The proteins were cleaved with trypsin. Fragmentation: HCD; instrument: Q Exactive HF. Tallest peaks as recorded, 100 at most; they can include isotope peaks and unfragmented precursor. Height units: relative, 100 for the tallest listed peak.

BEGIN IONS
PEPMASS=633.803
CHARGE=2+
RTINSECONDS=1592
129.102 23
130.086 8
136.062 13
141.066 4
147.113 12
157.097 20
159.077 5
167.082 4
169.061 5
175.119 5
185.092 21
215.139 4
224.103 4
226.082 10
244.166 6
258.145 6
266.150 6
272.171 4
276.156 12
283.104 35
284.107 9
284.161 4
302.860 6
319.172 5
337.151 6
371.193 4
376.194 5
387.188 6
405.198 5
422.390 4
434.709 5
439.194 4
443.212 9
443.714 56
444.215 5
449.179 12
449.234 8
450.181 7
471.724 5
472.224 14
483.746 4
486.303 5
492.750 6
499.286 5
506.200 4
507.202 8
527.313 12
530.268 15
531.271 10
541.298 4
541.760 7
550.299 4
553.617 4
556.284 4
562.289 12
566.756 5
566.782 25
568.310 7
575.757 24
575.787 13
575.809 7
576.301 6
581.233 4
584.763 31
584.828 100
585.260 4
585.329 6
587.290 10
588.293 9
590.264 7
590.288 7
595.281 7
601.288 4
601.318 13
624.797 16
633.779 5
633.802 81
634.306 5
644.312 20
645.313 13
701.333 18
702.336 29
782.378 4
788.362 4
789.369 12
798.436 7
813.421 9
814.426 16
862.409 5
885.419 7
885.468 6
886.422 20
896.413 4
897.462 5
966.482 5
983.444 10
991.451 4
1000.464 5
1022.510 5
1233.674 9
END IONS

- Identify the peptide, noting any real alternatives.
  {"SPVSKS[Phospho]PVEEK": "99%"}

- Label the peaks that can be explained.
  129.102 → y1-H2O
130.086 → y1-NH3
147.113 → y1
157.097 → a2
167.082 → b2-H2O
185.092 → b2
258.145 → y2-H2O
266.150 → b3-H2O
276.156 → y2
284.161 → b3
371.193 → b4
387.188 → y3-H2O
405.198 → y3
499.286 → b5
541.298 → y10-H3PO4^2+
541.760 → y9^2+
568.310 → b6-H3PO4
590.288 → y10^2+
601.318 → y5
624.797 → precursor-H2O^2+
633.802 → precursor^2+
634.306 → precursor^2+ isotope
798.436 → y7-H3PO4
862.409 → b8
885.468 → y8-H3PO4
896.413 → y7
983.444 → y8
991.451 → b9
1022.510 → b10-H3PO4